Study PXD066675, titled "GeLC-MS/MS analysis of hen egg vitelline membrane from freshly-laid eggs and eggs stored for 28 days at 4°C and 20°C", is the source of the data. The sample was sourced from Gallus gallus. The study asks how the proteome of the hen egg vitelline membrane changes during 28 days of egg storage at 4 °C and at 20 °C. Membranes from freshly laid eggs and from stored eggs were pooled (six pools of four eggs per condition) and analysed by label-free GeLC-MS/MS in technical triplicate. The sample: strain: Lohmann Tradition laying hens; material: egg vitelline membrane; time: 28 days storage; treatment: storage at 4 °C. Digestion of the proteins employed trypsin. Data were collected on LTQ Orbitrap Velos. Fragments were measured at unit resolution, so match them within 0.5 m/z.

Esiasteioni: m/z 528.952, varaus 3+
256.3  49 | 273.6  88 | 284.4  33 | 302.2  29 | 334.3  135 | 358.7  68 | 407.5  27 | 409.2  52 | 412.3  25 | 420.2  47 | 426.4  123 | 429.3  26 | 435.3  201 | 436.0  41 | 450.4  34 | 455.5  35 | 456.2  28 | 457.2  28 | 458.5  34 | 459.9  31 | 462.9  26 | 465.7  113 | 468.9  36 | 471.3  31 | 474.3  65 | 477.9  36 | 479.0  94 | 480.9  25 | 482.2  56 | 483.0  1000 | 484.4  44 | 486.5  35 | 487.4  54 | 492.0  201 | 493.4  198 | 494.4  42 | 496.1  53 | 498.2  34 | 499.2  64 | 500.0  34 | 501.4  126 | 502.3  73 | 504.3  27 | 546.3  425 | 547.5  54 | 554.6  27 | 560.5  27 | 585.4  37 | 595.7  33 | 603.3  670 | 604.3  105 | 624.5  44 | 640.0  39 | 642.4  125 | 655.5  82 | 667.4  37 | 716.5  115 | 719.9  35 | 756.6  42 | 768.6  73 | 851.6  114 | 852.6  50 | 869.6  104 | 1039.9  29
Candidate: LINAAD[Carbamidomethyl]LTLGPAAC[Carbamidomethyl]K, probability 0.40 or [Carbamidomethyl]-LINAADLTLGPAAC[Carbamidomethyl]K, probability 0.30
The site of the modification is ambiguous.
Fragment annotation (top candidate):
546.3	y5
603.3	y6
716.5	y7
465.7	y9++
412.3	b4
655.5	b6
768.6	b7
869.6	b8
435.3	b8++
492.0	b9++
640.0	b13++
719.9	b14++
585.4	y6-H2O
851.6	b8-H2O
426.4	b8-H2O++
483.0	b9-H2O++
547.5	y5 isotope
604.3	y6 isotope